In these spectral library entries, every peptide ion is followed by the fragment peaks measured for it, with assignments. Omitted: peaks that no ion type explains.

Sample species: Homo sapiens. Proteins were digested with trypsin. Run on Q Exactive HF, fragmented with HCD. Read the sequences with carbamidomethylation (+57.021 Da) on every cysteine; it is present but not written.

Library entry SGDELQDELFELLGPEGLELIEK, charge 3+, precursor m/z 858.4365
1084.591 100 "y10"
1027.568 67 "y9"
1263.538 45 "b11"
801.470 44 "y7"
987.417 34 "b9"
514.289 31 "y9^2"
930.514 23 "y8"
1197.677 22 "y11"
1134.501 18 "b10"
199.181 17 "internal LL-28"
277.119 14 "internal FE"
631.375 14 "y5"
502.322 12 "y4"
630.273 12 "b6"
227.176 12 "internal LL"
874.342 12 "b8"
243.135 11 "internal EL"
639.338 11 "internal PEGLEL"
1376.635 11 "b12"
215.140 10 "internal EL-28"
284.125 10 "internal GPE"
1245.536 9 "b11-18"
258.147 9 "y2-18"
227.103 9 "internal PE"
969.426 9 "b9-18"
276.157 9 "y2"
Conf.: 0.99

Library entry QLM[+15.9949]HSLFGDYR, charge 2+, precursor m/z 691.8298
338.183 100 "y2"
857.415 36 "y7"
683.321 29 "precursor-17^2"
682.826 24 "precursor-18^2"
994.476 23 "y8"
175.119 21 "y1"
110.072 20 "imm(H)"
120.081 20 "imm(F)"
657.298 17 "y5"
770.383 17 "y6"
1077.514 16 "y9-64"
136.076 14 "imm(Y)"
510.232 11 "y4"
1028.455 9 "b9-17"
214.156 9 "a2"
1141.518 8 "y9"
497.742 7 "y8^2"
571.258 7 "y9^2"
224.140 7 "b2-18"
1027.477 7 "b9-18"
Conf.: 0.99